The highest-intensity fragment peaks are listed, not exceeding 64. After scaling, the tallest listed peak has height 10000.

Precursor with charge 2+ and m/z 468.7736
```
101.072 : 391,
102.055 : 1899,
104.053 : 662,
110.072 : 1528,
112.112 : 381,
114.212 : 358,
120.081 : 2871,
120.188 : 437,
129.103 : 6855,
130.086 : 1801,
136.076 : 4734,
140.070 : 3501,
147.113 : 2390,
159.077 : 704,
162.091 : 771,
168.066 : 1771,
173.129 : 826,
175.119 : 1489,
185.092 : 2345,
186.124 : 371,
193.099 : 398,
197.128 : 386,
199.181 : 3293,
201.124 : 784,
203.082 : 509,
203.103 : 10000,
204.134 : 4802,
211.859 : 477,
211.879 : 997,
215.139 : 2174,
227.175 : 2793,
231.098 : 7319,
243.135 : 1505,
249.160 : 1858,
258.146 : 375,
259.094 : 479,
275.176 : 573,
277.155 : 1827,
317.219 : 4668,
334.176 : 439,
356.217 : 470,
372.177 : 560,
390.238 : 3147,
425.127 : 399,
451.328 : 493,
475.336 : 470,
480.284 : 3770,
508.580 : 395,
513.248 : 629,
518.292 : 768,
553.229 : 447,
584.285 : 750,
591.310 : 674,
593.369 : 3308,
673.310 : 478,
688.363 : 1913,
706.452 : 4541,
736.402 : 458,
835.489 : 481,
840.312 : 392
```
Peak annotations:
203.103 a2
231.098 b2
129.103 y1-H2O
204.134 y2
136.076 imm Y
317.219 y3
706.452 y6
480.284 y4
593.369 y5
199.181 int IL-CO
390.238 int ILY
227.175 int IL
147.113 y1
215.139 int EI-CO
102.055 imm E
249.160 int LY-CO
277.155 int LY
130.086 y1-NH3
243.135 int EI
835.489 y7
356.217 int EIL
334.176 int YLG
186.124 y2-H2O
Best candidate: TEILYLGK
Probability: 0.99
Modifications: none
Formula: C44H73N9O13
Mass error: -0.1 ppm
Share of listed intensity explained: 70%
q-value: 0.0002
Precursor neutral mass: 935.533 Da

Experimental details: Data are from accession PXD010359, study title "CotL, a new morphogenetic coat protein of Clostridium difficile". Organism(s): Clostridioides difficile 630. Sample details: strain: 630; material: spores; extract: total spore proteins, urea 8 M. Digestion of the proteins employed trypsin. Mass spectrometer Q Exactive HF, fragmentation HCD.